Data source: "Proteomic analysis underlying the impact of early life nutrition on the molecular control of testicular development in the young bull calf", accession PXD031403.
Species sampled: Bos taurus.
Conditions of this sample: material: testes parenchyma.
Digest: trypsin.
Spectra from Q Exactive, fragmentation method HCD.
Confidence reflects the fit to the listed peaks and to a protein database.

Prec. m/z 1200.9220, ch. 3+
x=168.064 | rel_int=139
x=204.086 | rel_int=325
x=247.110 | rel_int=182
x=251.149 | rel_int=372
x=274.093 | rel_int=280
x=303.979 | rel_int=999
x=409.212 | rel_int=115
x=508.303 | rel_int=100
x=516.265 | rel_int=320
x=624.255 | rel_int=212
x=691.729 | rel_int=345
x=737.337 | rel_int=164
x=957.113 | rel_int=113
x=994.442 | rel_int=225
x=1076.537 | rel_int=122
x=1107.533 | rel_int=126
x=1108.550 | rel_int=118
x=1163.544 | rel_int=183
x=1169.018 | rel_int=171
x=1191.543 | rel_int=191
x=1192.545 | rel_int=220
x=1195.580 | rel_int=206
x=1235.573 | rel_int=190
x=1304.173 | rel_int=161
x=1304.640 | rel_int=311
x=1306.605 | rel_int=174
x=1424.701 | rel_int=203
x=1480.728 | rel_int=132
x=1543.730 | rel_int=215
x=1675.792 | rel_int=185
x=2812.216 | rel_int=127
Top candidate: LHDEEIQELQAQIQEQHVQIDMDVSKPDLTA (confidence 0.90)
Modifications: none | Molecular formula: C153H246N42O56S | Share of listed intensity explained: 45% | Precursor neutral mass: 3599.744 Da | Residues the ladder does not order: L1-H2, D3-E5, Q7-E8, Q12-Q19, M22-K26, P27-A31
Annotated peaks: y5 516.265; y10 1076.537; y11 1191.543; y12 1304.640; y23^2+ 1304.173; y29^2+ 1675.792; b2 251.149; b5 624.255; b6 737.337; b8 994.442; b9 1107.533; b10 1235.573; b11 1306.605; y26-NH3^2+ 1480.728; y11 iso1 1192.545